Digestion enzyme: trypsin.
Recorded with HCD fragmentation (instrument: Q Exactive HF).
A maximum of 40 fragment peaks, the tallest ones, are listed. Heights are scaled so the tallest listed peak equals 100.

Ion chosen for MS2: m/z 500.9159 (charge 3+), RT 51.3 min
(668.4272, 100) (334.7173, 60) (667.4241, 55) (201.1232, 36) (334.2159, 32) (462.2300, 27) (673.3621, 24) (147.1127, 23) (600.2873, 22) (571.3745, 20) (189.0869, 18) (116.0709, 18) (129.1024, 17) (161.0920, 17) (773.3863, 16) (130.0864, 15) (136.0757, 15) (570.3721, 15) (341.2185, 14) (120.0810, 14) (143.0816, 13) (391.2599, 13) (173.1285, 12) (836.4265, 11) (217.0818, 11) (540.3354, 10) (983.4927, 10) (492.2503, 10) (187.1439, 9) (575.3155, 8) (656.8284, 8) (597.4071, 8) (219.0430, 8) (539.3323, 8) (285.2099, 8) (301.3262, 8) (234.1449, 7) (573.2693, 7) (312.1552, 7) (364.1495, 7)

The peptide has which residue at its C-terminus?
The residue is lysine (K).

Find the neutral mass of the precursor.
1499.726 Da, from (m/z − 1.00728) × 3.

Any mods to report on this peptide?
No, there is none to report.

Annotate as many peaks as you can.
147.1127 y1, 673.3621 y6, 836.4265 y7, 983.4927 y8, 492.2503 y8++, 600.2873 y10++, 656.8284 y11++, 189.0869 b2, 129.1024 y1-H2O, 130.0864 y1-NH3, 201.1232 y2-NH3, 161.0920 a2, 364.1495 int. SEF, 120.0810 immonium F, 136.0757 immonium Y

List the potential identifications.
STLSEFYPRDSAK [99%]

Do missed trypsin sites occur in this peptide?
Yes: after R9 (1 in all).

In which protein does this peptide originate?
V-type proton ATPase subunit B, brain isoform (Atp6v1b2, P62814), residues 498 to 510.

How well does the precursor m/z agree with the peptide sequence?
By calculation the m/z is 500.9158, which means an error of +0.2 ppm.